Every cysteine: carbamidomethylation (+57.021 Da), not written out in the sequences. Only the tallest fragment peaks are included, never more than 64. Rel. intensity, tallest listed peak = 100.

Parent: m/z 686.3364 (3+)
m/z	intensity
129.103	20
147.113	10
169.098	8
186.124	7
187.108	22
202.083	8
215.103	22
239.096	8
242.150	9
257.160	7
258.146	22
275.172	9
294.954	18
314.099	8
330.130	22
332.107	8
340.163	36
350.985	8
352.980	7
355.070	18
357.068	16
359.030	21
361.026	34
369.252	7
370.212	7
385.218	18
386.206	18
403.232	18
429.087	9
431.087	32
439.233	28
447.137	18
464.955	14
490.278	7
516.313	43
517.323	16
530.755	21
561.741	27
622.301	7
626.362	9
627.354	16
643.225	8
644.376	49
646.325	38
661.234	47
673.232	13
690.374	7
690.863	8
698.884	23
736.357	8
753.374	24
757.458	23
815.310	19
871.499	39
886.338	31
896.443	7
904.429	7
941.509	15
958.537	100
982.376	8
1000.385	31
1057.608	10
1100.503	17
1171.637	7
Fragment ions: y1-H2O = 129.103, y1 = 147.113, a2 = 187.108, SN internal = 202.083, b2 = 215.103, IQ internal = 242.150, y2-H2O = 257.160, y2-NH3 = 258.146, y2 = 275.172, DSE-H2O internal = 314.099, b3 = 330.130, DSE internal = 332.107, PGAN internal = 340.163, QLQ internal = 370.212, y3-H2O = 385.218, y3-NH3 = 386.206, y3 = 403.232, PGANV internal = 439.233, DDSE internal = 447.137, y4 = 516.313, y5-NH3 = 627.354, b6-H2O = 643.225, y5 = 644.376, b6 = 661.234, y13-NH3++ = 690.374, y13++ = 698.884, y6 = 757.458, b8 = 815.310, y7 = 871.499, b9 = 886.338, y8-NH3 = 941.509, y8 = 958.537, b10-H2O = 982.376, b10 = 1000.385, y9 = 1057.608, y10 = 1171.637
First choice: VDDSEDPGANVSNIQLQQK [confident]
PTMs: none
Chemical formula: C84H137N25O35
Neutral mass: 2055.987 Da
Stretches of unproven order: V1-D2, S4-D6, P7-G8

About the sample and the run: Sample organism: Homo sapiens. How were the ions fragmented? By HCD.